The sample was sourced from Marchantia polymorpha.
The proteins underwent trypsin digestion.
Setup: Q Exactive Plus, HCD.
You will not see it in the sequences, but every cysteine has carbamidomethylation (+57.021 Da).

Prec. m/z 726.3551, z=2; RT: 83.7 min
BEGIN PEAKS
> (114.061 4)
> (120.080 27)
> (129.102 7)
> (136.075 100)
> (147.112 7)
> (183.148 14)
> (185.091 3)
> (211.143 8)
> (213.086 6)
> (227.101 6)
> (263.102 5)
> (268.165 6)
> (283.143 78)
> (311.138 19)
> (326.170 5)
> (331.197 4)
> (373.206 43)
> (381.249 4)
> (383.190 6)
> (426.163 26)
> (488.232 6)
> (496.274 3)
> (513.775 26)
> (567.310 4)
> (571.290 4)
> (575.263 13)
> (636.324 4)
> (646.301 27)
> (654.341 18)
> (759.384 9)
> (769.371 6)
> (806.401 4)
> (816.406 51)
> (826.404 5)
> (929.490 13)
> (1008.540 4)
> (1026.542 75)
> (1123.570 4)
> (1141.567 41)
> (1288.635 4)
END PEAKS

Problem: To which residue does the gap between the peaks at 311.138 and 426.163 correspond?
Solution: The interval measures 115.025 and matches aspartate (D), residue mass 115.027.

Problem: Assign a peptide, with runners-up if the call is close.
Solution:
- YFDPLGLASDPEK | very strong, 99%

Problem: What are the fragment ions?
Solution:
- 147.112: y_1
- 373.206: y_3
- 488.232: y_4
- 575.263: y_5
- 646.301: y_6
- 759.384: y_7
- 816.406: y_8
- 929.490: y_9
- 1026.542: y_10
- 513.775: y_10 2+
- 1141.567: y_11
- 571.290: y_11 2+
- 1288.635: y_12
- 311.138: b_2
- 426.163: b_3
- 806.401: b_7
- 129.102: y_1-H2O
- 1008.540: y_10-H2O
- 283.143: a_2
- 183.148: int. PL-CO
- 185.091: int. DP-CO
- 211.143: int. PL
- 213.086: int. DP
- 227.101: int. PE
- 263.102: int. FD
- 268.165: int. PLG
- 326.170: int. DPL
- 381.249: int. PLGL
- 383.190: int. DPLG
- 120.080: immonium F
- 136.075: immonium Y

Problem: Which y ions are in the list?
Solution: y1, y3, y4, y5, y6, y7, y8, y9, y10, y11 and y12.

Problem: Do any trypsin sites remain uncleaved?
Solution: No missed sites.

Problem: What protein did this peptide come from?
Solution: Chlorophyll a-b binding protein, chloroplastic (AXG93_2284s1010, A0A176VRB8), residues 240 to 252.

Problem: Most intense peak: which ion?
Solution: At m/z 136.075: immonium Y, corresponding to the immonium ion of tyrosine.